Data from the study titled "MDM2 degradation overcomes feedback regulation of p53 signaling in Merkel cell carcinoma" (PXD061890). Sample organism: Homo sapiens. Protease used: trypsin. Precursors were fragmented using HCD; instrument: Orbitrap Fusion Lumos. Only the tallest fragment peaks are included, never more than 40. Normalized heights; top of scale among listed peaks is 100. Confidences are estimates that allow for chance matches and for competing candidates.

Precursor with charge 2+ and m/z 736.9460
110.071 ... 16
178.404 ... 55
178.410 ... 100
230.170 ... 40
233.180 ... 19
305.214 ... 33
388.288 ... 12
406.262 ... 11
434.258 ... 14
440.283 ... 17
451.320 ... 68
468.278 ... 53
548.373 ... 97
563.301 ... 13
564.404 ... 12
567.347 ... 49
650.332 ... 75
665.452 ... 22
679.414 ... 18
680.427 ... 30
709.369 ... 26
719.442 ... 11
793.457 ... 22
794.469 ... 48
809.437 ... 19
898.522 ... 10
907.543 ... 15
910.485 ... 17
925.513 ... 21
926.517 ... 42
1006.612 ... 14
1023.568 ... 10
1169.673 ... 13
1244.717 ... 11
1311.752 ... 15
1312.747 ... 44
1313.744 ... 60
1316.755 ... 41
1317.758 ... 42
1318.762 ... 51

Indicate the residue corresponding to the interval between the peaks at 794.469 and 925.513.
It works out to 131.044, which fits methionine (M) (residue mass 131.040).

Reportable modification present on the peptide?
Yes. The peptide carries the following: a TMTpro tag on the N-terminus and a TMTpro tag on K7.

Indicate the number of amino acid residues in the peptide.
It contains 7 residues.

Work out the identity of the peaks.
[(451.320, "y1"), (548.373, "y2"), (679.414, "y3"), (793.457, "y4"), (468.278, "b1"), (567.347, "b2"), (680.427, "b3"), (794.469, "b4"), (925.513, "b5"), (440.283, "a1"), (305.214, "cleaved tag")]

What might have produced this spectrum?
(tmtpro)-YVINMPK(tmtpro)
Reliability: confident

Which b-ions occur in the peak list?
b1, b2, b3, b4 and b5.